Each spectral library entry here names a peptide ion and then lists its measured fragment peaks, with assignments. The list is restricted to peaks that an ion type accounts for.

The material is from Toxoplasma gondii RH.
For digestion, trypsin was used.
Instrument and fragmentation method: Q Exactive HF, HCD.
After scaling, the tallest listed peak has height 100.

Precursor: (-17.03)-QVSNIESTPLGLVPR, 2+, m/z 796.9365
175.119	13	y1
183.113	14	a2
184.072	13	int SN-H2O
202.083	51	int SN
211.108	15	b2
228.134	14	int NI
255.146	11	y2-NH3
270.146	28	a3
272.172	74	y2
298.141	15	b3
371.239	36	y3
384.189	8	a4
394.172	21	b4-H2O
412.183	45	b4
497.272	25	a5
525.267	69	b5
541.347	14	y5
637.284	8	b6-NH3
654.319	13	b6
751.486	100	y7
852.533	26	y8
939.562	76	y9
1050.590	18	y10-H2O
1068.610	90	y10
1181.676	10	y11
Est. probability: 0.99

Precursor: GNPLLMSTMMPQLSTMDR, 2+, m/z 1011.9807
172.072	17	b2
175.120	43	y1
183.150	33	int PL-CO
211.145	41	int PL
212.104	9	int NP
226.120	8	int PQ
241.131	10	a3
245.132	7	int LM
269.126	31	b3
324.229	28	int PLL
339.206	6	int PQL
354.216	31	a4
365.182	18	b4-NH3
382.208	29	b4
478.269	38	b5-NH3
495.296	17	b5
626.334	16	b6
947.463	100	y8
1078.506	45	y9
1209.547	32	y10
1310.590	24	y11
1397.625	76	y12
1528.666	61	y13
1641.754	21	y14
Est. probability: 0.99

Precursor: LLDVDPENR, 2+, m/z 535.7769
84.045	4	immonium E-H2O
86.097	100	immonium L/I
87.056	1	immonium N
102.056	5	immonium E
112.087	2	immonium R-NH3
158.093	1	y1-NH3
175.119	9	y1
187.108	7	int DV-CO
199.108	1	int PE-CO
199.180	56	a2
201.123	10	int LD-CO
213.087	1	int DP
215.102	3	int DV
227.103	3	int PE
227.175	15	b2
229.118	9	int LD
272.135	3	y2-NH3
289.162	14	y2
330.129	2	int DVD
341.147	1	int PEN
342.130	1	int DPE
342.202	13	b3
497.250	1	y4-H2O
498.230	6	y4-NH3
515.257	84	y4
613.260	1	y5-NH3
630.282	7	y5
729.354	8	y6
827.354	1	y7-NH3
844.379	28	y7
957.460	4	y8
Est. probability: 0.99